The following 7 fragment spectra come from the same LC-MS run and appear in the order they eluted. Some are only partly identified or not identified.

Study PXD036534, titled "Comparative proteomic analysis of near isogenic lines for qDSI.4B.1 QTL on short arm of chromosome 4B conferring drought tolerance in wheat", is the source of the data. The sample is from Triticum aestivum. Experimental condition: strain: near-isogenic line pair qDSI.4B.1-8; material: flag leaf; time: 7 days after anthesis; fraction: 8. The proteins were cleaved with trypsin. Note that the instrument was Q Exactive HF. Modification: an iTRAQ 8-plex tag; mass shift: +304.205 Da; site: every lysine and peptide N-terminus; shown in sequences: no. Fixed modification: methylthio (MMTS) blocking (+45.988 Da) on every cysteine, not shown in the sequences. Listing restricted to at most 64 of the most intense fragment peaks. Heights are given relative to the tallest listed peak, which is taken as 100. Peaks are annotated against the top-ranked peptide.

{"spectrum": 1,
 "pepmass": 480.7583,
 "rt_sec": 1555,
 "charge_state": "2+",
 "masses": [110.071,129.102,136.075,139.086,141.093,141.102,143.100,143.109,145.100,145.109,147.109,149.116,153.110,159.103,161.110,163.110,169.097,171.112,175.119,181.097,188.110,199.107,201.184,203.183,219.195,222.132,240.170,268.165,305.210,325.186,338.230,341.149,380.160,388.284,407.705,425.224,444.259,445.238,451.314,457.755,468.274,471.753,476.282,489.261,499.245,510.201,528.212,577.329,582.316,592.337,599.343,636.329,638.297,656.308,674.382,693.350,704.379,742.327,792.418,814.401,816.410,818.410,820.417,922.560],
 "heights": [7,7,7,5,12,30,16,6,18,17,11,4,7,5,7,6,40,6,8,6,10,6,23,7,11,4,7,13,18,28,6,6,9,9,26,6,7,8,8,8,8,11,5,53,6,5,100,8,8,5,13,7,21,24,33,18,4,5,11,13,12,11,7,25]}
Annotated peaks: -
Proposed sequence: unidentified

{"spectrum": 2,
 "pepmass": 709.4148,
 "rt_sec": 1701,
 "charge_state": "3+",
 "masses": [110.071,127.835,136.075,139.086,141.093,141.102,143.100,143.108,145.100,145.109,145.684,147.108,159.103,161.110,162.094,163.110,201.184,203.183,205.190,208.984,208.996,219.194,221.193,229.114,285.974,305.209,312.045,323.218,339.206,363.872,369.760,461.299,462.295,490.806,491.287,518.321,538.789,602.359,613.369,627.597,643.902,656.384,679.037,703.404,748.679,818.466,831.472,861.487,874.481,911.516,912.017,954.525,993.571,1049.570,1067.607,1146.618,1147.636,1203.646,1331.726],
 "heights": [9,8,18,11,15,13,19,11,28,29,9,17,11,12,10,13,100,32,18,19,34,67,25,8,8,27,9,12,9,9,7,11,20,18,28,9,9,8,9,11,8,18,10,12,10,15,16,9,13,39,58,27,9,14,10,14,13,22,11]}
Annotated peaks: tag ion = 305.209, b2²⁺ = 462.295, b3²⁺ = 490.806, b1 = 491.287, p-H2O³⁺ = 703.404, y10²⁺ = 818.466, y7 = 1049.570, y8 = 1146.618, y9 = 1203.646
Proposed sequence: WKGPPKTEEAA - weak

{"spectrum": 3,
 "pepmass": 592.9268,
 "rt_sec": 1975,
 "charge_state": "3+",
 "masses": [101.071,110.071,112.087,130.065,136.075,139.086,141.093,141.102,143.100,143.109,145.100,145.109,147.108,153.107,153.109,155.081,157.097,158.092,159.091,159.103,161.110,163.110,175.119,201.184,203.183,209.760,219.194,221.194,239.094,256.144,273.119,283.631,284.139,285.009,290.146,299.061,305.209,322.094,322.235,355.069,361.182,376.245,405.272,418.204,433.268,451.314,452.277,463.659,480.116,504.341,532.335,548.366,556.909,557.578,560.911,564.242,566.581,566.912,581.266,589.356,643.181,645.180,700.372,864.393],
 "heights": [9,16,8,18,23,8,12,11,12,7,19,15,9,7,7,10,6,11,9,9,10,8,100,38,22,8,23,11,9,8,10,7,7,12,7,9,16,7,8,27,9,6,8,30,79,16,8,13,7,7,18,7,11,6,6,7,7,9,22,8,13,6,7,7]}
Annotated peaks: -
Proposed sequence: none found

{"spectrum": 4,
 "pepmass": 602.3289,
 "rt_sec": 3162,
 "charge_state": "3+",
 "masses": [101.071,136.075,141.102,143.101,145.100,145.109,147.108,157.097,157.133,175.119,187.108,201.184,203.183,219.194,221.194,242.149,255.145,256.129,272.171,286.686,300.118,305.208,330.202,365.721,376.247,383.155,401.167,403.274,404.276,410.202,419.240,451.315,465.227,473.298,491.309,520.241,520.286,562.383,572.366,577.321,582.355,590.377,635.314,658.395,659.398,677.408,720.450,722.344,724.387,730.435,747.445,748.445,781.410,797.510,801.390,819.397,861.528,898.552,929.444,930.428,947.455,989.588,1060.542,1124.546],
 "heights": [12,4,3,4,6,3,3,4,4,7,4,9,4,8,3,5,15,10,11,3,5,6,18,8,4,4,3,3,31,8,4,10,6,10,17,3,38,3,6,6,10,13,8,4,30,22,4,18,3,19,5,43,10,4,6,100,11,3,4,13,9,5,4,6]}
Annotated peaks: tag ion = 305.208, b1 = 376.247, y1 = 451.315, b4 = 577.321, y2 = 582.355, b5 = 724.387, b6 = 781.410, b9 = 1124.546
Proposed sequence: ASGGFGLDDVMK - strong

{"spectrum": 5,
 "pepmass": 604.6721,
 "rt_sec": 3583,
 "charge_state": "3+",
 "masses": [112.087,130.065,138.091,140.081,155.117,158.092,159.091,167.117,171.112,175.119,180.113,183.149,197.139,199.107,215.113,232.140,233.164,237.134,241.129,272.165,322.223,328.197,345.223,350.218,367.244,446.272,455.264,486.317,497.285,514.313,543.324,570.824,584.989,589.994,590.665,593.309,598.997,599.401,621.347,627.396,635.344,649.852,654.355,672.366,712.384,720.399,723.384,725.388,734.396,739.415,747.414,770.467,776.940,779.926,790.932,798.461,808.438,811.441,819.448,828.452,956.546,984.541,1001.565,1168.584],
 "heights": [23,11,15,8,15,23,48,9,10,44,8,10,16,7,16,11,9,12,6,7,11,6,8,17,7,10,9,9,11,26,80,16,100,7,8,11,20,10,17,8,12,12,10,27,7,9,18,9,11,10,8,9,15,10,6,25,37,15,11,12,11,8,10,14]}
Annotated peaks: immonium R-NH3 = 112.087, y1-NH3 = 158.092, y1 = 175.119, y2-NH3 = 215.113, y2 = 232.140, y3-NH3 = 328.197, y3 = 345.223, p-NH3³⁺ = 598.997, b11-H2O²⁺ = 725.388, b11²⁺ = 734.396, b12²⁺ = 790.932, b13²⁺ = 819.448
Proposed sequence: SAFPSSFPVRSLGR - weak

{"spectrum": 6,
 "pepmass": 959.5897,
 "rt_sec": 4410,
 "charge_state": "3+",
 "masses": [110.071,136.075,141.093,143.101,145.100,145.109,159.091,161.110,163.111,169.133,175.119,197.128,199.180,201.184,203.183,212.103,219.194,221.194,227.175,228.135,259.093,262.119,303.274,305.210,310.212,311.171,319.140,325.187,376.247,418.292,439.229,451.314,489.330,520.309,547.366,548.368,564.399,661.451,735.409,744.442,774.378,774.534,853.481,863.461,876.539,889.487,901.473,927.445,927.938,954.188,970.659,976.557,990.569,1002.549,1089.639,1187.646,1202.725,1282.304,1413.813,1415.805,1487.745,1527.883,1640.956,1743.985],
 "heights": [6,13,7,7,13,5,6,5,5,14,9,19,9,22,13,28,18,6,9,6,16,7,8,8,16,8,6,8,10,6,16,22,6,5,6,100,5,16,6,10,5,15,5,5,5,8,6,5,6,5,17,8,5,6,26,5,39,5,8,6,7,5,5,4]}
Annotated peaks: -
Proposed sequence: unassigned

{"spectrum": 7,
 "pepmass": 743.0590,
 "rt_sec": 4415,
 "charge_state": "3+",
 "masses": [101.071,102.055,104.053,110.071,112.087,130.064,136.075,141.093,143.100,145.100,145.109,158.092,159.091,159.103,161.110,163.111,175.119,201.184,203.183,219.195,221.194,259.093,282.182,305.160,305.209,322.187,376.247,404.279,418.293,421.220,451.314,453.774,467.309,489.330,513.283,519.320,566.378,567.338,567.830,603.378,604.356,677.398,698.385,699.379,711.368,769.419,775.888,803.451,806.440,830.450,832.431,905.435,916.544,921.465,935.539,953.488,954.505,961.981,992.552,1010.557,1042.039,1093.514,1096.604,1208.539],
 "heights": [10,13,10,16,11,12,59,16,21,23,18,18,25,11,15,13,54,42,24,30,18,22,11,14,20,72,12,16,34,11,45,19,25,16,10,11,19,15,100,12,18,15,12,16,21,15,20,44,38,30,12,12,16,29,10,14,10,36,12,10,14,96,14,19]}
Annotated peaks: -
Proposed sequence: unidentified